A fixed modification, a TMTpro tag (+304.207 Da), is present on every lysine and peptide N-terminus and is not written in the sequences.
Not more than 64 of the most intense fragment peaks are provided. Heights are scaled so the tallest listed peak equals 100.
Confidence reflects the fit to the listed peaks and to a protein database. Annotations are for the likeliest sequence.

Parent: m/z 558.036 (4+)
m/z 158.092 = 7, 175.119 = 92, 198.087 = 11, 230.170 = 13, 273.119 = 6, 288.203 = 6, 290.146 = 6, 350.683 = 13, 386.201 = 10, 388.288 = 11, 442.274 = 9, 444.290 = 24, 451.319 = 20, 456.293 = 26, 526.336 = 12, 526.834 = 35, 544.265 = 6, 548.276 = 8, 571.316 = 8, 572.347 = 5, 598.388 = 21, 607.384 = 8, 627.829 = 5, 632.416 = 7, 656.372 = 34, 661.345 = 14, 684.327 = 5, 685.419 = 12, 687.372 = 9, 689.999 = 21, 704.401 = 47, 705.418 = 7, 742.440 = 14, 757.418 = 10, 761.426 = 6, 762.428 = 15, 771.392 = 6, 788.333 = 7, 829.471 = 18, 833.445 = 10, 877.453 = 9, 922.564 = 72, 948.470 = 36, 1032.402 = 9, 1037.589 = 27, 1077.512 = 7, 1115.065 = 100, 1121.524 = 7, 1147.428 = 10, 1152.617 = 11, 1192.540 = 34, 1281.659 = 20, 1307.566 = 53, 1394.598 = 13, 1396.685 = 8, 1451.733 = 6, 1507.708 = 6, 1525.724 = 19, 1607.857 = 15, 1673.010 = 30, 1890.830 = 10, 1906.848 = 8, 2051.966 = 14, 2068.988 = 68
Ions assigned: 175.119 [y1]; 290.146 [y2]; 922.564 [y5]; 1037.589 [y6]; 1152.617 [y7]; 1281.659 [y8]; 1396.685 [y9]; 1525.724 [y10]; 704.401 [b3]; 833.445 [b4]; 948.470 [b5]; 1077.512 [b6]; 1192.540 [b7]; 1307.566 [b8]; 1394.598 [b9]; 158.092 [y1-NH3]; 273.119 [y2-NH3]; 705.418 [y3-NH3]; 572.347 [b2-NH3]; 687.372 [b3-NH3]; 1115.065 [prec++]
Peptide matches:
1. RQDEDEDDSLKDR | 0.99
Modified residues: only the fixed ones
Chemical formula: C78[13C]14H151N23[15N]4O36
Calculated mass: 2228.1166 Da
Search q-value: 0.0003
Source protein: FRY like transcription coactivator (Fryl, F8VQ05)
Residues: 1330-1342
Species: Mus musculus
Order not fixed by the main ion series: R1-D3, L10-K11

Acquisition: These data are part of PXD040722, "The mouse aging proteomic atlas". Species sampled: Mus musculus. Experimental condition: strain: C57BL/6J; genotype: wild type; mixed in run: ages 6, 15, 24 and 30 months. For digestion, trypsin was used. Data were collected on Orbitrap Fusion Lumos.